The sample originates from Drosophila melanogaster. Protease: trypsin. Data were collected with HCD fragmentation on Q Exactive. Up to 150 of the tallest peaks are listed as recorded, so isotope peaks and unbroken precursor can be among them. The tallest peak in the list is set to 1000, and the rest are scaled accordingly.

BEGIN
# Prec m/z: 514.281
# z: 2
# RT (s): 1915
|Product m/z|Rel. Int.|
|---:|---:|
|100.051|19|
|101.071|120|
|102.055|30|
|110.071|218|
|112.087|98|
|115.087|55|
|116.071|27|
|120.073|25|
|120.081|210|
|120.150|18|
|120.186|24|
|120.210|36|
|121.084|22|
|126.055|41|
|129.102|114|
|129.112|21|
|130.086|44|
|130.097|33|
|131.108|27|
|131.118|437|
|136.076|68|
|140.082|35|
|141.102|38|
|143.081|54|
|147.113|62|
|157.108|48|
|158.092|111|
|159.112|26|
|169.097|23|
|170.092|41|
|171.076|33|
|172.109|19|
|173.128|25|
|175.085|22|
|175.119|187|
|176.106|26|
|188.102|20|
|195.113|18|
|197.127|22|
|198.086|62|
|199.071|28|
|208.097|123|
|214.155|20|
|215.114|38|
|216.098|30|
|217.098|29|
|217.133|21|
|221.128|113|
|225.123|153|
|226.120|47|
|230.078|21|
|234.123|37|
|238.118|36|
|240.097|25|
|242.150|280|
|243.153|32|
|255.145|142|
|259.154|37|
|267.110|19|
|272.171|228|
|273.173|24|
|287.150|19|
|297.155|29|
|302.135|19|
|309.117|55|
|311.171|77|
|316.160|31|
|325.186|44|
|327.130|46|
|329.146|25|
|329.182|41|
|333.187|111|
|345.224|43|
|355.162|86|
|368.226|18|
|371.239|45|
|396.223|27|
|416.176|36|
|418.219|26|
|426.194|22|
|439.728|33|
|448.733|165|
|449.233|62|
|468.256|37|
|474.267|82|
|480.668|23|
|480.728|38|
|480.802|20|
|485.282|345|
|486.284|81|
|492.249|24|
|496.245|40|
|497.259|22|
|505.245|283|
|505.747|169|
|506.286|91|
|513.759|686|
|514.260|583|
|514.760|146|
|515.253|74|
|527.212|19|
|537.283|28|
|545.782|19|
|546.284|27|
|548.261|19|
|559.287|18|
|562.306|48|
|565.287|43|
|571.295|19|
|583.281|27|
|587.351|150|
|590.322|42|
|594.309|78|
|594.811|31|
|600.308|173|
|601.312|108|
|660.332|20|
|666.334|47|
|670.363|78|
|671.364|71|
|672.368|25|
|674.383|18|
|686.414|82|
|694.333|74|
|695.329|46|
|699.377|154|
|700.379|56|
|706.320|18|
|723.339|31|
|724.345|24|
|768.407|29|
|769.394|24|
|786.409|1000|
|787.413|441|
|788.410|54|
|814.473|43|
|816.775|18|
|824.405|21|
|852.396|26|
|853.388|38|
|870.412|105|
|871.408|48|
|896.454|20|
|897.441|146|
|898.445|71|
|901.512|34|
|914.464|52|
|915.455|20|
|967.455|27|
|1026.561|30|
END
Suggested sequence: LQSVDNVPR
Certainty: very high
Modifications: none | Elemental formula: C43H74N14O15 | Neutral mass: 1026.547 Da | Order not fixed by the main ion series: none
Peak labels:
* 101.071 = Imm-Q
* 112.087 = Imm-R-NH3
* 129.112 = Imm-R
* 157.108 = y(1)-H2O+
* 158.092 = y(1)-NH3+
* 175.119 = y(1)+
* 188.102 = int QS-CO
* 197.127 = int VP
* 198.086 = int QS-H2O
* 214.155 = a(2)+
* 216.098 = int QS
* 225.123 = b(2)-NH3+
* 230.078 = int DN
* 242.150 = b(2)+
* 243.153 = b(2)+ isotope
* 255.145 = y(2)-NH3+
* 272.171 = y(2)+
* 273.173 = y(2)+ isotope
* 302.135 = int SVD
* 311.171 = b(3)-H2O+
* 329.146 = int VDN
* 329.182 = b(3)+
* 371.239 = y(3)+
* 416.176 = int SVDN
* 426.194 = int DNVP
* 448.733 = y(8)-H2O++
* 449.233 = y(8)-H2O++ isotope
* 468.256 = y(4)-NH3+
* 485.282 = y(4)+
* 486.284 = y(4)+ isotope
* 583.281 = y(5)-NH3+
* 600.308 = y(5)+
* 601.312 = y(5)+ isotope
* 699.377 = y(6)+
* 700.379 = y(6)+ isotope
* 786.409 = y(7)+
* 787.413 = y(7)+ isotope
* 788.410 = y(7)+ 2nd isotope
* 896.454 = y(8)-H2O+
* 897.441 = y(8)-NH3+
* 898.445 = y(8)-NH3+ isotope
* 914.464 = y(8)+